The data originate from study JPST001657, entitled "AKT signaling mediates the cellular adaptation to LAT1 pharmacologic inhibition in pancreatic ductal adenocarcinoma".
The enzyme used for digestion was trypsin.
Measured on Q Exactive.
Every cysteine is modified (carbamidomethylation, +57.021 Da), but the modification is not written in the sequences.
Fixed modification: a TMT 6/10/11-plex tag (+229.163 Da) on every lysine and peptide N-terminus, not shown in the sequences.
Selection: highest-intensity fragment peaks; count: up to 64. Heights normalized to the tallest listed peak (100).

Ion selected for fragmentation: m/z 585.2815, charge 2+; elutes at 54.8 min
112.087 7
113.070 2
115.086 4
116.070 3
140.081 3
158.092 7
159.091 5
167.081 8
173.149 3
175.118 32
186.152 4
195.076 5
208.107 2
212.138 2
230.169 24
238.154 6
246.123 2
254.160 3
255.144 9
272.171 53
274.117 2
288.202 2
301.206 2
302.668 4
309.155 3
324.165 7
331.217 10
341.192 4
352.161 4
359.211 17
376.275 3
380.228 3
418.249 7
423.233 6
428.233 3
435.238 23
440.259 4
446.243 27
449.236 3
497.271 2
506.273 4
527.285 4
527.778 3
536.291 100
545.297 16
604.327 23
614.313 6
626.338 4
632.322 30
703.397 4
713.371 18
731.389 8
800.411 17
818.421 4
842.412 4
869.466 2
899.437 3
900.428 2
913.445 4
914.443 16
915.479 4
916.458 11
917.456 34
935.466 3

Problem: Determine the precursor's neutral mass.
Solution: Take the m/z, subtract 1.00728, multiply what remains by 2, and you get 1168.548 Da.

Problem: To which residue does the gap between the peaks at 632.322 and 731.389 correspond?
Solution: A gap of 99.067 fits valine (V), residue mass 99.068.

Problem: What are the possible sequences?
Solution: ESWVS(ph)PR
Match confidence: 99%
Alternatives: nothing close

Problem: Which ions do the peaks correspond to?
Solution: 112.087: imm R-NH3, 158.092: y1-NH3, 159.091: imm W, 175.118: y1, 230.169: intact tag, 246.123: internal SW-CO, 254.160: y2-H2O, 255.144: y2-NH3, 272.171: y2, 274.117: internal SW, 331.217: a1, 341.192: y3-H3PO4, 359.211: b1, 418.249: a2, 428.233: b2-H2O, 440.259: y4-H3PO4, 446.243: b2, 536.291: p-H3PO4²⁺, 604.327: a3, 614.313: b3-H2O, 626.338: y5-H3PO4, 632.322: b3, 703.397: a4, 731.389: b4, 800.411: b5-H3PO4

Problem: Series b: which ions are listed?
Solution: b1, b2, b3 and b4.

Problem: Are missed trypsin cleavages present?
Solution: No.